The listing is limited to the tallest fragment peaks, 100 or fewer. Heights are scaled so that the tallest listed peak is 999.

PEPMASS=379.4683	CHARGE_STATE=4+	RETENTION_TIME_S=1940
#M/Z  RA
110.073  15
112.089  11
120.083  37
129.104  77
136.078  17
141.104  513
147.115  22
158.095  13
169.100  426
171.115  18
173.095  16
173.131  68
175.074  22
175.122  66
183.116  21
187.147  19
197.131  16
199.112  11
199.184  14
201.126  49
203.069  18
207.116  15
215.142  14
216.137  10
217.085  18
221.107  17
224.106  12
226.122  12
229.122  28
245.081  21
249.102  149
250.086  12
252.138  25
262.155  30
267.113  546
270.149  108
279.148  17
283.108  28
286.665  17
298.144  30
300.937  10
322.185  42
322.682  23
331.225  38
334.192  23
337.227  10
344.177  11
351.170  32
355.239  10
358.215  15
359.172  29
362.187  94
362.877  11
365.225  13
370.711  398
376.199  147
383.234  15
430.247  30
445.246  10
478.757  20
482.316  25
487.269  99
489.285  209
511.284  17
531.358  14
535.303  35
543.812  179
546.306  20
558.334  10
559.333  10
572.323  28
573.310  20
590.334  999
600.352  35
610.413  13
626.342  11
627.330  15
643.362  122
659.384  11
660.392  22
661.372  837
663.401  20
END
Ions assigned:
ion	m/z
y1 +R	175.122
y2 +R	331.225
y5^2+ +PTD	322.682
y7^2+ +SK	430.247
y8^2+ +N	487.269
y9^2+ +L	543.812
y9^3+	362.877
y10^2+ +I	600.352
b2 +ID	229.122
b10^2+	535.303
y1-NH3	158.095
y5-H2O	626.342
y5-NH3	627.330
y8-NH3^2+	478.757
b3-H2O	298.144
a2	201.126
imm(R-NH3)	112.089
Proposed peptide: IDSILNSKPTDRR (strong, 90%)
Formula: C63H111N21O22 | Calculated monoisotopic mass: 1513.8213 Da | Precursor error: +15.0 ppm | Intensity explained: 11% | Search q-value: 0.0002 | Species: Brochothrix thermosphacta | Residues whose order the peaks leave open: I1-D2, S7-K8, P9-T10

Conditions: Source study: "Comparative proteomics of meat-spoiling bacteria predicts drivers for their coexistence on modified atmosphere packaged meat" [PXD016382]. Conditions of this sample: material: bacterial cells; medium: meat simulation medium; time: exponential growth phase. The peptides result from digestion with trypsin. Fragment spectra were generated by HCD and measured on Q Exactive HF-X.